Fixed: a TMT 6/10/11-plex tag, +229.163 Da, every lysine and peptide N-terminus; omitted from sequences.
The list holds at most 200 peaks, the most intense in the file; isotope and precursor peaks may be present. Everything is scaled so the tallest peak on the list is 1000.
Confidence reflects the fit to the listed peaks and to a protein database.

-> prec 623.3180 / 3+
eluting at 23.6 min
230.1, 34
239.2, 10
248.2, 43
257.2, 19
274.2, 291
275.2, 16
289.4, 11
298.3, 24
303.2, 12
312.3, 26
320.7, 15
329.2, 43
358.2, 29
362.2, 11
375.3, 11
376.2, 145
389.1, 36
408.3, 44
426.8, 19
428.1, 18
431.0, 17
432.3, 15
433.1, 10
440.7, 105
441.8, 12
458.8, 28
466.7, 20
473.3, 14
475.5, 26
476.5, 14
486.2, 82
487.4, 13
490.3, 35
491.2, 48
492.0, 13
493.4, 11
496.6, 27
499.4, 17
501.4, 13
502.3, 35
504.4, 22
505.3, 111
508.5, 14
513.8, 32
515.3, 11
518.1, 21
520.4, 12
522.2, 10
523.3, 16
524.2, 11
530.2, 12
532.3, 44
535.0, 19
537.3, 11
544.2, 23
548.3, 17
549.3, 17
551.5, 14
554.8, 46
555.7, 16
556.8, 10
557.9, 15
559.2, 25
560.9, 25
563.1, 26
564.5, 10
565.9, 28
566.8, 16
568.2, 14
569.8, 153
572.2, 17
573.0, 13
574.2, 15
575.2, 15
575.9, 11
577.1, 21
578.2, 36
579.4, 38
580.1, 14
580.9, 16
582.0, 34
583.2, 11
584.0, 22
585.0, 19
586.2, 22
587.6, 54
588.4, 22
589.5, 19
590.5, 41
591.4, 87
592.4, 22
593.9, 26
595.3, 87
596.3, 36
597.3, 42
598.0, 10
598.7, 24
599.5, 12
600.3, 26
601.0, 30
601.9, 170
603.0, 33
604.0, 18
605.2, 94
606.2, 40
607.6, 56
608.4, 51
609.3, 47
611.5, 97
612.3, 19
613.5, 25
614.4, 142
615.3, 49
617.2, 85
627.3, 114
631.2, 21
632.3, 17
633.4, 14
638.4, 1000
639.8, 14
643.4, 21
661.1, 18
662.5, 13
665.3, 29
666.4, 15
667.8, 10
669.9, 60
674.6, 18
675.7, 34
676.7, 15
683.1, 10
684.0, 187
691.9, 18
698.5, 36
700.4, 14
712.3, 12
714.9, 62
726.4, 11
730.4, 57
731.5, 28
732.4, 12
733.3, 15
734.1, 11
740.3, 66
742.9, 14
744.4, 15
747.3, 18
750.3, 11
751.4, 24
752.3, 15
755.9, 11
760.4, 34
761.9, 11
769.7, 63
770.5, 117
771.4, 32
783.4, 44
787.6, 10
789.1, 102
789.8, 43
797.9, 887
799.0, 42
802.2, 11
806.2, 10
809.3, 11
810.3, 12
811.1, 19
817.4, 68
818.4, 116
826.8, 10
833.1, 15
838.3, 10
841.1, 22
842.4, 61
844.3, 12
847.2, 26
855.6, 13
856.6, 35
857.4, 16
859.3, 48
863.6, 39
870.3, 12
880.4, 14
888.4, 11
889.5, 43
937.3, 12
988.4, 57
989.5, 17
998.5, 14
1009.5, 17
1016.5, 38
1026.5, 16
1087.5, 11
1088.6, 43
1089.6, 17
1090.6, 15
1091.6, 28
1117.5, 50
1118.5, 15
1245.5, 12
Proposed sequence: QQHQEEEDILDVR, 0.99
Molecular formula: C75[13C]4H127N22[15N]O29
Error: +2.5 ppm
Explained intensity: 35%
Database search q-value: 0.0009
Protein: G patch domain-containing protein 4 (GPATCH4, Q5T3I0)
Order not shown by the fragments: H3-Q4, L10-D11, V12-R13
Marked peaks: 274.2 (y(2)+) | 358.2 (b(1)+) | 376.2 (b(4)++) | 440.7 (b(5)++) | 486.2 (b(2)+) | 487.4 (b(2)+ 13C) | 502.3 (y(4)+) | 505.3 (b(6)++) | 569.8 (b(7)++) | 595.3 (a(3)+) | 605.2 (b(3)-H2O+) | 606.2 (b(3)-H2O+ 13C) | 614.4 (y(10)-H2O++) | 617.2 (precursor-H2O+++) | 627.3 (b(8)++) | 684.0 (b(9)++) | 730.4 (y(6)+) | 731.5 (y(6)+ 13C) | 751.4 (b(4)+) | 752.3 (b(4)+ 13C) | 789.1 (b(11)-H2O++) | 797.9 (b(11)++) | 988.4 (y(8)+) | 989.5 (y(8)+ 13C) | 1117.5 (y(9)+) | 1118.5 (y(9)+ 13C)

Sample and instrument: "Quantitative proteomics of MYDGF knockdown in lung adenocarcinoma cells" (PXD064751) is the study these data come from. Organism of origin: Homo sapiens. The protease used was trypsin. Measured on Orbitrap Fusion Lumos (CID). Fragments were measured at unit resolution, so match them within 0.5 m/z.